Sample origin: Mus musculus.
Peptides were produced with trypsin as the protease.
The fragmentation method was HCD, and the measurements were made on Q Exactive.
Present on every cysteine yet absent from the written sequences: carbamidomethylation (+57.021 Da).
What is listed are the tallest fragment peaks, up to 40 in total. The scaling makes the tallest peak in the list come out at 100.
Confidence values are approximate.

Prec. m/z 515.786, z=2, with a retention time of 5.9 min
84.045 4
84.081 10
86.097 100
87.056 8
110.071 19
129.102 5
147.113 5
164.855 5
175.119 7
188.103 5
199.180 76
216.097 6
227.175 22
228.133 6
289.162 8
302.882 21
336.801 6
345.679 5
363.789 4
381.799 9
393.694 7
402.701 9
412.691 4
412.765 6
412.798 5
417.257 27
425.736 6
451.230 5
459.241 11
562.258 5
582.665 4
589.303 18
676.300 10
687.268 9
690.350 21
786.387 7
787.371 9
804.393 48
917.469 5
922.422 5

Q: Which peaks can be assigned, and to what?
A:
mz,ion
147.113,y1
417.257,y3
589.303,y5
690.350,y6
345.679,y6++
804.393,y7
402.701,y7++
917.469,y8
459.241,y8++
227.175,b2
129.102,y1-H2O
786.387,y7-H2O
787.371,y7-NH3
393.694,y7-H2O++
199.180,a2
188.103,int NT-CO
216.097,int NT
228.133,int LN
84.081,immonium K-NH3
86.097,immonium L/I
87.056,immonium N

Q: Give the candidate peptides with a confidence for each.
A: LLNTGDNRK (confidence 99%)

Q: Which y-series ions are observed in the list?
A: y1, y3, y5, y6, y7 and y8.

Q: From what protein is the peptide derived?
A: Small ribosomal subunit protein mS39 (Ptcd3, Q14C51), residues 438 to 446.

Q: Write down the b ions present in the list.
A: b2.

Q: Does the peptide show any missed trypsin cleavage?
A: The sequence shows 1: after R8.